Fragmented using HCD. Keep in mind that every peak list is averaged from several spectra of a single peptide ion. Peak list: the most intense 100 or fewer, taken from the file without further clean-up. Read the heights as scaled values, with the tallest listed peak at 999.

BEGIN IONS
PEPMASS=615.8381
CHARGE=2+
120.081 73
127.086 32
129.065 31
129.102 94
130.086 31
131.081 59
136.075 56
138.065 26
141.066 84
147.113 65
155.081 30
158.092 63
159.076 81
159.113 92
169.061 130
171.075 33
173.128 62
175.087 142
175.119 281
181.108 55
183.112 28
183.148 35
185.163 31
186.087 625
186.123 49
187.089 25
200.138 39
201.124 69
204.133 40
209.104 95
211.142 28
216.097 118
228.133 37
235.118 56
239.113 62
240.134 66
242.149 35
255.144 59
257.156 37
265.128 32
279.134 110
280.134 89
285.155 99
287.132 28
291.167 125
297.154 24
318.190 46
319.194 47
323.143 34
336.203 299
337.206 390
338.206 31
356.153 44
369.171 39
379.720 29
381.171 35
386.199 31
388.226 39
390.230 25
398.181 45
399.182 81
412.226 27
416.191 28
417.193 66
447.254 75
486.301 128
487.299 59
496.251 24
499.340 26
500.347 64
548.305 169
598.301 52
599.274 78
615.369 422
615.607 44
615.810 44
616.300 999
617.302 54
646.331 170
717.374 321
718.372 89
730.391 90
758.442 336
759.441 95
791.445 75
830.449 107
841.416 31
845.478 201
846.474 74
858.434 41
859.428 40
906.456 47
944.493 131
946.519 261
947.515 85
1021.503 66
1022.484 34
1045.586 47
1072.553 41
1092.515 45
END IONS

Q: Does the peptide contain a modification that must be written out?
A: None to report.

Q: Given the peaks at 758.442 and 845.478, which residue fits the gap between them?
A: The gap equals 87.036 and corresponds to serine (S), which has a residue mass of 87.032.

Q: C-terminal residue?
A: It is lysine (K).

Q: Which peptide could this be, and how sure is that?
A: ANVTSPITGVSGK
Probability: 0.99

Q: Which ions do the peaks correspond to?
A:
  186.087 b2
  758.442 y8
  946.519 y10
  845.478 y9
  548.305 y6
  169.061 b2-NH3
  291.167 y3
  285.155 b3
  759.441 y8 isotope
  129.102 y1-H2O
  947.515 y10 isotope
  447.254 y5
  846.474 y9 isotope
  147.113 y1
  158.092 a2
  186.123 y2-H2O
  1045.586 y11
  204.133 y2
  369.171 b4-NH3
  257.156 a3
  130.086 y1-NH3
  386.199 b4
  379.720 y8 2+
  390.230 y4
  187.089 b2 isotope

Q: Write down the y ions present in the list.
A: y1, y2, y3, y4, y5, y6, y8, y9, y10 and y11.

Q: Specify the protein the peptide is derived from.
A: Multidrug resistance protein MdtE (mdtE, P37636), residues 170 to 182.